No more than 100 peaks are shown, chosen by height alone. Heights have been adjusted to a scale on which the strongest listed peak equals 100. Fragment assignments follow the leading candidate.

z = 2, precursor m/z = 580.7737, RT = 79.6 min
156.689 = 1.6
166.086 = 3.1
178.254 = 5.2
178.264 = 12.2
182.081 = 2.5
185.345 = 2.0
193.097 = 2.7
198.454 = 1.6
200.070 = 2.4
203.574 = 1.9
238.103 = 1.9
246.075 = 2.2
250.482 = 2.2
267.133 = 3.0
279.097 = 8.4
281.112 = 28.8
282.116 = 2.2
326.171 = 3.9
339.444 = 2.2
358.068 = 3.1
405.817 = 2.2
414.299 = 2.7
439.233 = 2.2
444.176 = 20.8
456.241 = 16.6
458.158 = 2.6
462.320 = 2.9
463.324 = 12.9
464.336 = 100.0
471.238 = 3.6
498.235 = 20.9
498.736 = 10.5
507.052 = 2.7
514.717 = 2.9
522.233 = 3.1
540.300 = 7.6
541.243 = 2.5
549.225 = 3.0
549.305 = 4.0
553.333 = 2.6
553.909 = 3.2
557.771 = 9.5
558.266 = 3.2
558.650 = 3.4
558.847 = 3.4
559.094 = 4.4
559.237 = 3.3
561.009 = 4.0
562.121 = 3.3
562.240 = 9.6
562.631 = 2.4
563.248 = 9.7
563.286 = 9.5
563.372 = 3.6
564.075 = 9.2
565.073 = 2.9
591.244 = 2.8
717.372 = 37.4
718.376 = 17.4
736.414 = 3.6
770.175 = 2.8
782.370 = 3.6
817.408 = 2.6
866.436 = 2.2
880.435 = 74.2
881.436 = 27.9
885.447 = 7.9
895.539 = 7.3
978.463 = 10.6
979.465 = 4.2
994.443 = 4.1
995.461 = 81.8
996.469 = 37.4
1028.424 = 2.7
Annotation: 166.086 y1, 281.112 y2, 444.176 y3, 591.244 y4, 471.238 b4, 717.372 b6, 880.435 b7, 995.461 b8, 498.235 b8^2+, 193.097 a2, 279.097 int. YD, 282.116 y2 isotope, 498.736 b8^2+ isotope, 718.376 b6 isotope, 881.436 b7 isotope, 996.469 b8 isotope
Shortlist:
1. GYLHVFYDF [confident]
Modified residues: none; Elemental formula: C59H73N11O14; Theoretical neutral mass: 1159.5338 Da; Intensity explained: 52%; Organism: Homo sapiens

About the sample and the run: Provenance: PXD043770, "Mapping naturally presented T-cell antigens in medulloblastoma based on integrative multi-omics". Sample organism: Homo sapiens. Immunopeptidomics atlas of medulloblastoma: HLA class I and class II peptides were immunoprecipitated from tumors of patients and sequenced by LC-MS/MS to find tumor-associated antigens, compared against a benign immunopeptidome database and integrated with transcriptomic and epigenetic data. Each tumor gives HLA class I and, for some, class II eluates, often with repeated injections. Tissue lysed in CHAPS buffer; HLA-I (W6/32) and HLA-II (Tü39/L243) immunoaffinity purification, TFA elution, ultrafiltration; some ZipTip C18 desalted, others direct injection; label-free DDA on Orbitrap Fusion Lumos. Recorded for this sample: material: brain tumor tissue; clinical group: medulloblastoma; extract: HLA class I immunoprecipitation (W6/32). Peptides analyzed as is, no protease digest. Precursors were fragmented using CID; instrument: Orbitrap Fusion Lumos.